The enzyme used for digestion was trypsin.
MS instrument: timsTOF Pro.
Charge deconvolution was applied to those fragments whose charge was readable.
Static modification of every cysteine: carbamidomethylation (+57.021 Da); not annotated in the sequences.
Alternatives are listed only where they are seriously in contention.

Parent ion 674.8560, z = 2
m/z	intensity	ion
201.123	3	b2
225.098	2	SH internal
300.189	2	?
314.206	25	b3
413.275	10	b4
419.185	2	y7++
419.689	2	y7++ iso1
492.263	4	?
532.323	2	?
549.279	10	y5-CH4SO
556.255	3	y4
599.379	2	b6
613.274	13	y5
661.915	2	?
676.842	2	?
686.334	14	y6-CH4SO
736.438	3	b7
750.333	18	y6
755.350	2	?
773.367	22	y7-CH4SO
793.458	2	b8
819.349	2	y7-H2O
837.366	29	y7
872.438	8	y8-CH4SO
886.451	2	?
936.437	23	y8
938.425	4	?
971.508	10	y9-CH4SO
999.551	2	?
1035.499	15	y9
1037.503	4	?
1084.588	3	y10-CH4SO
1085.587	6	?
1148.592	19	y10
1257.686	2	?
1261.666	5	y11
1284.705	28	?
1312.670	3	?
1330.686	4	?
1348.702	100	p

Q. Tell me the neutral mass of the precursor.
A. 1347.697 Da. Working: subtract the proton mass 1.00728 from the m/z, then multiply by 2.

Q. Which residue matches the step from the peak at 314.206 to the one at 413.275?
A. For a gap of 99.069, the match is valine (V), with residue mass 99.068.

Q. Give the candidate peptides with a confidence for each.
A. SILVVSHGAYM[Oxidation]R
Probability correct: 99%

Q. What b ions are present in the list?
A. b2, b3, b4, b6, b7 and b8.

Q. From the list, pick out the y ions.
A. y4, y5, y6, y7, y8, y9, y10 and y11.

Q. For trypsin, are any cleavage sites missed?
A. No missed cleavages.

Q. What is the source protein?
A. Fructose-2,6-bisphosphatase TIGAR (Tigar, Q8BZA9), residues 192 to 203.